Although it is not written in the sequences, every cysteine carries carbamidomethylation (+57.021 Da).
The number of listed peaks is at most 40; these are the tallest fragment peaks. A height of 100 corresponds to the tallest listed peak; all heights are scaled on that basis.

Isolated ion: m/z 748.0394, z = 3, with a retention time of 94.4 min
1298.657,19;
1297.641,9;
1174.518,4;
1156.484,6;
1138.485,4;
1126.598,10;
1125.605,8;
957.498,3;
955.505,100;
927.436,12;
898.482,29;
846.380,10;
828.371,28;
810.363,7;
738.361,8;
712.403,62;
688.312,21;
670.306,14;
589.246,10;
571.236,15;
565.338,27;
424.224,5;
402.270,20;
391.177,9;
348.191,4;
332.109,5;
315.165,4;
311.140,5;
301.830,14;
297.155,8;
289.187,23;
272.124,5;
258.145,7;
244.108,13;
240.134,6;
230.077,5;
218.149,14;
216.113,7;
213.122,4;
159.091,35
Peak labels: imm W (159.091) | int GW-CO (216.113) | y2 (218.149) | int GN[Deamidated]G (230.077) | b3-H2O (240.134) | int GW (244.108) | b3 (258.145) | int VGN[Deamidated] (272.124) | y3 (289.187) | int FY (311.140) | int GTVG (315.165) | int SDE (332.109) | y6-NH3^2 (348.191) | int GWF (391.177) | y4 (402.270) | int FYL (424.224) | y5 (565.338) | b6-H2O (571.236) | b6 (589.246) | b7-H2O (670.306) | b7 (688.312) | y6 (712.403) | b9-H2O (828.371) | b9 (846.380) | y7 (898.482) | b10-H2O (927.436) | y8 (955.505) | y10 (1125.605) | b13 (1174.518) | y12 (1297.641)
First choice: TGVSDEVGTVGN[Deamidated]GLGWFYLAAK
Confidence: probable
Molecular formula: C102H152N24O33
Theoretical neutral mass: 2241.0954 Da
Cleavages seen: 14 of 21
Source protein: Glycosyl transferase family 1 domain-containing protein (SMACR_05699, A0A8S8ZNX9)
Order not fixed by the main ion series: T1-V3, S4-E6, G8-T9, G11-N12, A21-K22

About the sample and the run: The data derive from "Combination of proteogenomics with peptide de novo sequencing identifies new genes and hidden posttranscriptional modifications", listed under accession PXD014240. Sample from Sordaria macrospora. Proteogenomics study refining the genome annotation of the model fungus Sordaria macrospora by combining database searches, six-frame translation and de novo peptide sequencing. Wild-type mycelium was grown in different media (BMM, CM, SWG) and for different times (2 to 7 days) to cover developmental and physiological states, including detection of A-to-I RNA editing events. Recorded for this sample: strain: R19027 (wild type); genotype: wild type; genome: PRJNA391581; material: mycelium; time: 7 days; medium: BMM liquid medium; method: trypsin digestion, pH 8. Proteins were proteolysed with trypsin.